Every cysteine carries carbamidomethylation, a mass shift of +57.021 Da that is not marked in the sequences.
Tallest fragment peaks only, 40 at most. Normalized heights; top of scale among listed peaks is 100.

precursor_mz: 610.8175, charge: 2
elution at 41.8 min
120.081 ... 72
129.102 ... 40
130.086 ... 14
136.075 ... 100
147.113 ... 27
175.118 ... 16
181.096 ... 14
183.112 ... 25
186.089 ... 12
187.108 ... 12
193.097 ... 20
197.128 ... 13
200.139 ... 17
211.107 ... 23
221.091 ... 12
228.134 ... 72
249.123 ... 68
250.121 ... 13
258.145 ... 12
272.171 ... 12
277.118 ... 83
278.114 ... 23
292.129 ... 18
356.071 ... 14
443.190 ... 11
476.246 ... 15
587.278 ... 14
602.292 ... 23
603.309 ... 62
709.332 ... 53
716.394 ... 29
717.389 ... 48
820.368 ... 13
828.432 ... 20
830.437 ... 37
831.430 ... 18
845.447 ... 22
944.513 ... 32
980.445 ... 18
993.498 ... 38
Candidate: LNYNIGNGVEK
Chance of being right: 99%
Chemical formula: C53H85N15O18
Calculated mass: 1219.6197 Da
Share of listed intensity explained: 40%
Bonds covered: 5 of 10
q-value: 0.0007
Observed mass: 1219.620 Da
Fragment ions:
136.075: Y immonium
228.134: b2
603.309: y6
129.102: y1-H2O
993.498: y9
830.437: y8
716.394: y7
147.113: y1
211.107: b2-NH3
200.139: a2
130.086: y1-NH3
258.145: y2-H2O

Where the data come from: The peptides result from digestion with trypsin. For these spectra the fragmentation method was HCD.